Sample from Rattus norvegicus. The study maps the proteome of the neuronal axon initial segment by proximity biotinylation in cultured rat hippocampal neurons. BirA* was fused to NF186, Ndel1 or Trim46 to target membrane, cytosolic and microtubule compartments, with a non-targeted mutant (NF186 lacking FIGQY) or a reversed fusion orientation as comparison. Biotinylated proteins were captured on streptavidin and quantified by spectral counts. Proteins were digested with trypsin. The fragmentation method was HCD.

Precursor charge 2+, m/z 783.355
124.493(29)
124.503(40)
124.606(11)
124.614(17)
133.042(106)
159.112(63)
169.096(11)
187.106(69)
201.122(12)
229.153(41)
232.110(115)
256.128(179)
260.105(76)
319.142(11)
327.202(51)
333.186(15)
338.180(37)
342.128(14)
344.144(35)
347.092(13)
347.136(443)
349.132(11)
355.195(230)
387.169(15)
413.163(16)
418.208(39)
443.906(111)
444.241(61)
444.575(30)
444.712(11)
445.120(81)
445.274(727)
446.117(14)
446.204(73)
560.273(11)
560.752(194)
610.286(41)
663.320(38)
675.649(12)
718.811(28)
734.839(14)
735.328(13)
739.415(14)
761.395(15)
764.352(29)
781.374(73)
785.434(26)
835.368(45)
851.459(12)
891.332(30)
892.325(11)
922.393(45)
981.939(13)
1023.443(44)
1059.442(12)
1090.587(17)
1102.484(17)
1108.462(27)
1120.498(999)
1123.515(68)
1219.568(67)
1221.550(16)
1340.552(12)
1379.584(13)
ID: SVC(+57.02)VPTSGDC(+57.02)GLGTR (confidence 0.99)
Molecular formula: C61H104N20O24S2 | Monoisotopic mass: 1564.6974 Da | Bond coverage: 8 of 14 | Protein: Pleiotrophin (Ptn, P63090) | Taxon: Rattus norvegicus | Measured neutral mass: 1564.695 Da | Termini: one end was not made by the enzyme | Order not shown by the fragments: S1-V2, G8-D9, C10-L12, G13-R15
Peaks accounted for:
124.493(29) = ?
124.503(40) = ?
124.606(11) = ?
124.614(17) = ?
133.042(106) = immonium C(cam)
159.112(63) = a2
169.096(11) = b2-H2O
187.106(69) = b2
201.122(12) = ?
229.153(41) = ?
232.110(115) = internal VC(+57.02)-CO
256.128(179) = ?
260.105(76) = internal VC(+57.02)
319.142(11) = a3
327.202(51) = ?
333.186(15) = y3
338.180(37) = ?
342.128(14) = ?
344.144(35) = ?
347.092(13) = ?
347.136(443) = b3
349.132(11) = ?
355.195(230) = ?
387.169(15) = ?
413.163(16) = ?
418.208(39) = a4
443.906(111) = ?
444.241(61) = ?
444.575(30) = ?
444.712(11) = ?
445.120(81) = ?
445.274(727) = ?
446.117(14) = ?
446.204(73) = b4
560.273(11) = ?
560.752(194) = y11²⁺
610.286(41) = y12²⁺
663.320(38) = y6
675.649(12) = ?
718.811(28) = ?
734.839(14) = ?
735.328(13) = ?
739.415(14) = ?
761.395(15) = ?
764.352(29) = ?
781.374(73) = ?
785.434(26) = ?
835.368(45) = y8
851.459(12) = ?
891.332(30) = ?
892.325(11) = ?
922.393(45) = y9
981.939(13) = ?
1023.443(44) = y10
1059.442(12) = ?
1090.587(17) = ?
1102.484(17) = y11-H2O
1108.462(27) = ?
1120.498(999) = y11
1123.515(68) = ?
1219.568(67) = y12
1221.550(16) = ?
1340.552(12) = ?
1379.584(13) = y13